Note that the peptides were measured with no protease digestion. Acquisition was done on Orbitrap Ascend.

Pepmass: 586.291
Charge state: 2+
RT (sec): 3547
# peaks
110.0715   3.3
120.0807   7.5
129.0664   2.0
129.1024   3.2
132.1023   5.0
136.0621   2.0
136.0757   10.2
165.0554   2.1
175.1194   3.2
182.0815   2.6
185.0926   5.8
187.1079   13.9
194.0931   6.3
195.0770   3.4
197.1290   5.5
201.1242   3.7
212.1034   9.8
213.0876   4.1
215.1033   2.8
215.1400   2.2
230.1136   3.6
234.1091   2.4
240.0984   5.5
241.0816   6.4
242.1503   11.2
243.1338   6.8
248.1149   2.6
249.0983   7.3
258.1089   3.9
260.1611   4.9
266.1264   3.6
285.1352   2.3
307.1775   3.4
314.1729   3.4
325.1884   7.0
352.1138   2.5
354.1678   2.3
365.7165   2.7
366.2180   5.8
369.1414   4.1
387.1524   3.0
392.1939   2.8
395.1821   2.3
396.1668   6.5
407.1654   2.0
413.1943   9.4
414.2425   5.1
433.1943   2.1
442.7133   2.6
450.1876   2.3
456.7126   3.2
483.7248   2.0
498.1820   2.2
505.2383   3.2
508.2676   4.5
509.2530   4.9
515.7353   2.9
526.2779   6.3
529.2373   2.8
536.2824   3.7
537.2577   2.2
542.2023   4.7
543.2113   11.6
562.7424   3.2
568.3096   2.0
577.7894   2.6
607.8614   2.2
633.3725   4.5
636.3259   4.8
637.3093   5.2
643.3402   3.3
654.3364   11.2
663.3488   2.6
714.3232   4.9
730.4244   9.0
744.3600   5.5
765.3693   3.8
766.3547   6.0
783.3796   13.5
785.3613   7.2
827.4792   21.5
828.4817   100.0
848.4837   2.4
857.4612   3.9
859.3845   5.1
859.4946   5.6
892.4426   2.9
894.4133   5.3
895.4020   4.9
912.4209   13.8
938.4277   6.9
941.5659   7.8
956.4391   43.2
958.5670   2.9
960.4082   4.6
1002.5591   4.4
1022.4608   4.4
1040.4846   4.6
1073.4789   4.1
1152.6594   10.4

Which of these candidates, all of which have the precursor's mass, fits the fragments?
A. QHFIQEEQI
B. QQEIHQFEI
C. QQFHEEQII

Answer A: QHFIQEEQI. Matched b and y ion counts: 11 for A, 2 for B and 2 for C.

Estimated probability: 0.99
Annotation:
mz,ion
912.4209,b7
783.3796,b6
654.3364,b5
242.1503,y2-H2O
413.1943,b3
120.0807,Imm-F
249.0983,b2-NH3
243.1338,y2-NH3
396.1668,b3-NH3
526.2779,b4
766.3547,b6-NH3
894.4133,b7-H2O
637.3093,b5-NH3
132.1023,y1
260.1611,y2
509.2530,b4-NH3
895.4020,b7-NH3
636.3259,b5-H2O
1040.4846,b8
508.2676,b4-H2O
369.1414,internal QEE-H2O
765.3693,b6-H2O
266.1264,b2
110.0715,Imm-H
456.7126,b7 2+
387.1524,internal QEE
392.1939,b6 2+
248.1149,b2-H2O
395.1821,b3-H2O